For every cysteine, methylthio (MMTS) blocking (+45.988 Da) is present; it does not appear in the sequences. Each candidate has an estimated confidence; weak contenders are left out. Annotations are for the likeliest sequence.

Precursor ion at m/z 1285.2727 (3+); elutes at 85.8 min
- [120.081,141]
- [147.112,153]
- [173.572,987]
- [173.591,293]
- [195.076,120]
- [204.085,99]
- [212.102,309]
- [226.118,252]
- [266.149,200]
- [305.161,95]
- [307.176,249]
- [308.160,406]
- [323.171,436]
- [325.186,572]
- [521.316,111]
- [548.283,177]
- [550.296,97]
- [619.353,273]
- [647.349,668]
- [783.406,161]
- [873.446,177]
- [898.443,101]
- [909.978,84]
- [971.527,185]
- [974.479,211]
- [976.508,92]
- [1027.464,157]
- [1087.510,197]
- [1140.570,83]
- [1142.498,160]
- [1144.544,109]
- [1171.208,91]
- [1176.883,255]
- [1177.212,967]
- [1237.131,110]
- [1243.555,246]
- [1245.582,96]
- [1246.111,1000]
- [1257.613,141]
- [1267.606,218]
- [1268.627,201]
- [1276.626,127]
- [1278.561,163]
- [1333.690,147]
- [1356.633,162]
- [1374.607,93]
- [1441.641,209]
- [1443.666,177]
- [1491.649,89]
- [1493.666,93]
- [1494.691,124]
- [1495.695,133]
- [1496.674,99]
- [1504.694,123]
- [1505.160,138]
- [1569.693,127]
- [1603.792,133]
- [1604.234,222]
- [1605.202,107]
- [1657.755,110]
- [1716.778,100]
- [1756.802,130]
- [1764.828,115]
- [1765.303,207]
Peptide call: unassigned
Precursor neutral mass: 3852.796 Da

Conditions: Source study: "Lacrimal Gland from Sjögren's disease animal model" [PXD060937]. organism=Mus musculus. Experimental condition: material: lacrimal gland; strain: NOR/LtJ (NOD-derived); health: Sjögren's disease model (dry eye); time: 38 weeks of age; extract: urea lysate, S-Trap tryptic digest. Enzyme used for proteolysis: trypsin. Fragmentation by HCD; spectra measured on Orbitrap Fusion ETD.